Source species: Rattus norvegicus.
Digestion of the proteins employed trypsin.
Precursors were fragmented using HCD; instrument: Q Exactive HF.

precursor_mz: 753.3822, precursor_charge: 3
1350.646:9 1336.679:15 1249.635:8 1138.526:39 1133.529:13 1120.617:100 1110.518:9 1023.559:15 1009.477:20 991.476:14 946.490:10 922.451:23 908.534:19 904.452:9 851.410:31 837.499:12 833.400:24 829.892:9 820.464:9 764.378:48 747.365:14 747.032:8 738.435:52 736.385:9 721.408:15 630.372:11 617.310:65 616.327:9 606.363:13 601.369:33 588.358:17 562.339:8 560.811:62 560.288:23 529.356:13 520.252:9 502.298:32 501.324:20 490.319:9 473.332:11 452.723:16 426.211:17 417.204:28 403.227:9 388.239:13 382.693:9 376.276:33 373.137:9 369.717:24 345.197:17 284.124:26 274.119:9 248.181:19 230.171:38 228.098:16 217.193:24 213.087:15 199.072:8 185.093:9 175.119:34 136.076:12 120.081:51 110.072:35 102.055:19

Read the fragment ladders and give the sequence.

Precursor m/z = 753.3822, charge = 3+, neutral mass = 2257.125 Da.

y ions, from the C-terminus, starting at water plus a proton (19.018):
y1 175.119: +156.101 = R
y3 403.227: +228.108 = possibly D + L/I, or E + V, or M + P (order not shown)
y4 502.298: +99.071 = V
y5 601.369: +99.071 = V
y6 738.435: +137.066 = H
y7 837.499: +99.064 = V
y8 908.534: +71.035 = A
y9 1023.559: +115.025 = D
y10 1120.617: +97.058 = P
y12 1336.679: +216.062 = possibly D + T, or E + S (order not shown)
Remainder from the last y ion to MH+: 921.45 = an unread stretch

Reading the b ions from the N-terminus, with a proton (1.007) as the start:
b1 345.197: +344.190 = D with the terminal +229.16
b ion 560.288: +215.091 = possibly N + T, or Q + S (order not shown)
b ion 617.310: +57.022 = G
b ion 764.378: +147.068 = F
b ion 851.410: +87.032 = S
b ion 922.451: +71.041 = A
b ion 1009.477: +87.026 = S
b ion 1138.526: +129.049 = E

Putting the steps together: [TMT6plex]-D{215.091}GFSASEPDAVHVV{228.108}R. This is not a full sequence.

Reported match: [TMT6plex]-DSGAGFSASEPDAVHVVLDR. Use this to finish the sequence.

215.091 Da is SGA, whose residues add up to 215.091.
228.108 Da is LD, whose residues add up to 228.111.
Its calculated mass is 2257.118 Da, and the precursor gives 2257.125.

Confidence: 99%
Marked peaks: 175.119: y1, 403.227: y3, 502.298: y4, 601.369: y5, 738.435: y6, 369.717: y6++, 837.499: y7, 908.534: y8, 1023.559: y9, 1120.617: y10, 560.811: y10++, 1249.635: y11, 1336.679: y12, 345.197: b1, 560.288: b4, 617.310: b5, 764.378: b6, 851.410: b7, 922.451: b8, 1009.477: b9, 1138.526: b10, 721.408: y6-NH3, 820.464: y7-NH3, 616.327: y11-H2O++, 833.400: b7-H2O, 904.452: b8-H2O, 991.476: b9-H2O, 736.385: a6, 747.365: prec-H2O+++, 185.093: int PD-CO, 213.087: int PD, 284.124: int PDA, 520.252: int PDAVH, 102.055: imm E, 110.072: imm H, 120.081: imm F, 230.171: whole tag